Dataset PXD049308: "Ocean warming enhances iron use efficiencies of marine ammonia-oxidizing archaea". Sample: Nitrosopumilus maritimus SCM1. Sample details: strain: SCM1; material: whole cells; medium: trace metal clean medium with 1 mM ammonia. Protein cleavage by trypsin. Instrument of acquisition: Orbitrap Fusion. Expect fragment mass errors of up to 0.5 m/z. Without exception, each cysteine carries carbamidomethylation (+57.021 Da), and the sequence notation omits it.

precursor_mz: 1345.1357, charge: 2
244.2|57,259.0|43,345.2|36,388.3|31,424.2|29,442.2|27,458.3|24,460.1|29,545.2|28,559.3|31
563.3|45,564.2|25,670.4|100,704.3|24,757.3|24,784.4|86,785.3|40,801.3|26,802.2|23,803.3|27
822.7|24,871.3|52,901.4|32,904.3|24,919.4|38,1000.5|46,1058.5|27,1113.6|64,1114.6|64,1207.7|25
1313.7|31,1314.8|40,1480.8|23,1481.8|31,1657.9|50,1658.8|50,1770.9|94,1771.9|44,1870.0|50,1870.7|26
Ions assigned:
y3 345.2
y4 458.3
y6 670.4
y7 784.4
y8 871.3
y9 1000.5
y10 1113.6
y12 1313.7
y15 1657.9
y16 1770.9
y17 1870.0
b4 460.1
b8 919.4
b4-H2O 442.2
b6-NH3 704.3
b7-NH3 803.3
b8-H2O 901.4
y2 or b2 244.2
y7 13C 785.3
y15 13C 1658.8
y16 13C 1771.9
Candidates:
1) ENSECTVVLDNDSLLESNPDLTPK 0.99
Mods: only the fixed ones
Molecular formula: C111H181N29O46S
Monoisotopic mass: 2688.2436 Da
Precursor error: +4.9 ppm
Share of listed intensity explained: 63%
Bonds covered: 12 of 23
Organism: Nitrosopumilus maritimus
Precursor neutral mass: 2688.257 Da